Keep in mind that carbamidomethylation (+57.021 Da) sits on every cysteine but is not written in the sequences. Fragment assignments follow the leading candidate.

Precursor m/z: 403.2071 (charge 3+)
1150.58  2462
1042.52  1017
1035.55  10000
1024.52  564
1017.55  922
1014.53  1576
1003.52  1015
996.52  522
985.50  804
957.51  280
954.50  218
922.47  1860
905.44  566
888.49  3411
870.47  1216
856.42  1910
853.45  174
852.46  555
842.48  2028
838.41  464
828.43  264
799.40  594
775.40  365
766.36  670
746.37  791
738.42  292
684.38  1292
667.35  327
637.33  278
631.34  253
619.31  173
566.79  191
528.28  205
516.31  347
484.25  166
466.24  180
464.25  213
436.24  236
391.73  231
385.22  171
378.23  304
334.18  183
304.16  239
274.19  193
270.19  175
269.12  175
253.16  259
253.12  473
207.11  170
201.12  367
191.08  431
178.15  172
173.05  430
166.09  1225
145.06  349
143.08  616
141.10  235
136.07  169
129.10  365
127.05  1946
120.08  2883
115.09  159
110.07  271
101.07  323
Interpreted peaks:
166.09,y1
253.12,y2
637.33,y5
922.47,y7
1035.55,y8
1150.58,y9
173.05,b2
856.42,b7
1042.52,b9
905.44,y7-NH3
1017.55,y8-H2O
566.79,y9-H2O 2+
838.41,b7-H2O
1024.52,b9-H2O
145.06,a2
828.43,a7
1014.53,a9
270.19,int LR
385.22,int DLR
528.28,int LREE
120.08,F immonium
Candidate peptides:
  GDLREERVSF [0.99]
Modifications: none
Monoisotopic mass: 1206.5993 Da
Bonds covered: 7 of 9
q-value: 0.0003
Residues whose order the peaks leave open: R4-E5, E6-R7

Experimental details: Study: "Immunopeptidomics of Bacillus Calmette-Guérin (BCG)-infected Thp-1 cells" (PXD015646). The study looks for mycobacterial peptides presented by HLA molecules on THP-1 macrophages infected with BCG, to find new tuberculosis vaccine antigens. HLA class I (W6/32) peptides were eluted from infected cells under several conditions (live or heat-killed BCG, with or without IFN-gamma plus anti-IL10, harvested at 1 or 7 days). Each sample was split into two HPLC fraction pools. The sample: organism: Homo sapiens infected with Mycobacterium bovis BCG; strain: THP-1; material: macrophage-like cells (PMA-differentiated); treatment: infection with BCG-GFP; extract: HLA class I-bound peptides (W6/32 immunoprecipitation); fraction: pooled odd HPLC fractions. Prep note: protease digestion skipped. The data come from Orbitrap Fusion Lumos.